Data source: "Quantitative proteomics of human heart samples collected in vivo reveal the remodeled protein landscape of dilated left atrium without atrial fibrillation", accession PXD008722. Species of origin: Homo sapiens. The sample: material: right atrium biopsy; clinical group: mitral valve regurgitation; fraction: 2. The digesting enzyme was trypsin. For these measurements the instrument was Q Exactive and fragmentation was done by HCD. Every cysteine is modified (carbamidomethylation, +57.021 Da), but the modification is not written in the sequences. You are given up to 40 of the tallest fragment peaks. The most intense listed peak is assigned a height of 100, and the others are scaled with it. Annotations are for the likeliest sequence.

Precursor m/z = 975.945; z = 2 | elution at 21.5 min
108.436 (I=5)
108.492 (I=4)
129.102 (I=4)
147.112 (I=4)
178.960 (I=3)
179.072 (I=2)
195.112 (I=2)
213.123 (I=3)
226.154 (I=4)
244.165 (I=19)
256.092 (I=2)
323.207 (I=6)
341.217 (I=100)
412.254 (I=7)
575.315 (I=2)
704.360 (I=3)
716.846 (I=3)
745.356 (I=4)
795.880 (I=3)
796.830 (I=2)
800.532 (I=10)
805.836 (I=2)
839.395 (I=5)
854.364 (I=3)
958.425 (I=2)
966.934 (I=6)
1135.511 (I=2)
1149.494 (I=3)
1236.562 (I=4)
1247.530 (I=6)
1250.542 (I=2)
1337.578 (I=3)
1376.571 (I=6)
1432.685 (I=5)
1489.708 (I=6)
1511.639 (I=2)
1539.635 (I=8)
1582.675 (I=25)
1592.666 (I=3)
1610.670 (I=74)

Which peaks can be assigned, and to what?
147.112  y1 +K
244.165  y2 +P
341.217  y3 +P
412.254  y4 +A
575.315  y5 +Y
704.360  y6 +E
1135.511  y9 +CRD
1236.562  y10 +T
1432.685  y12 +PV
716.846  y12^2+
1489.708  y13 +G
745.356  y13^2+
795.880  y14^2+ +T
839.395  y15^2+ +S
1247.530  b12
1376.571  b13 +E
1539.635  b14 +Y
1610.670  b15 +A
805.836  b15^2+
854.364  b16^2+ +P
129.102  y1-H2O
226.154  y2-H2O
323.207  y3-H2O
256.092  b3-H2O
1592.666  b15-H2O
796.830  b15-H2O^2+
1511.639  a14
1582.675  a15
966.934  precursor-H2O^2+
195.112  int PP

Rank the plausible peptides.
GSESTGPVTCRDEYAPPK
Estimated confidence: near certain, 99%
Other candidates: none close

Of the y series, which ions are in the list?
y1, y2, y3, y4, y5, y6, y9, y10, y12, y13, y14 and y15.

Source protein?
Titin (TTN, Q8WZ42), residues 29955 to 29972.